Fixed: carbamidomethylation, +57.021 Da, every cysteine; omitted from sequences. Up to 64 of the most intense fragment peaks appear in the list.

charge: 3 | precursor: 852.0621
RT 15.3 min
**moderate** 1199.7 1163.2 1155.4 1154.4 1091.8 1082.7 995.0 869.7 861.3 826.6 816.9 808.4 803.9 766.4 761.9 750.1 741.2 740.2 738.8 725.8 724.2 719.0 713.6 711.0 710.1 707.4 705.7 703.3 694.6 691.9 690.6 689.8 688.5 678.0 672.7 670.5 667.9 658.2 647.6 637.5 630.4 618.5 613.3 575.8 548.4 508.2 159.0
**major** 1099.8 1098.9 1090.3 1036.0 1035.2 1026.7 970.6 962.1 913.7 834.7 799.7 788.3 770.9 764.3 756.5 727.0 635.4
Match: SAAQQENSSPSRGSSTKSESGGTSAR
Assignment confidence: 0.99
Other contenders: none
PTMs: none | Molecular formula: C97H164N36O45 | Monoisotopic mass: 2553.1651 Da | Precursor mass error: -0.3 ppm | Intensity explained: 33% | Cleavages seen: 12 of 25 | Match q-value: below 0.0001 | Organism: Mus musculus | Neutral mass: 2553.164 Da
Fragment matches: 1035.2 [y21^2+], 970.6 [y20^2+], 764.3 [y8], 913.7 [y19^2+], 788.3 [b16^2+], 635.4 [y7], 799.7 [y24^3+], 1098.9 [y22^2+], 826.6 [y17^2+], 690.6 [y21^3+], 647.6 [y20^3+ or y14-18^2+], 694.6 [b14^2+], 548.4 [y6], 159.0 [b2], 995.0 [b20-18^2+], 1163.2 [y23^2+]

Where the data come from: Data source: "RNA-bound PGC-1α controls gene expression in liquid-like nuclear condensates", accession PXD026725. The specimen is from Mus musculus. Digest: trypsin. Fragments were measured at unit resolution, so match them within 0.5 m/z.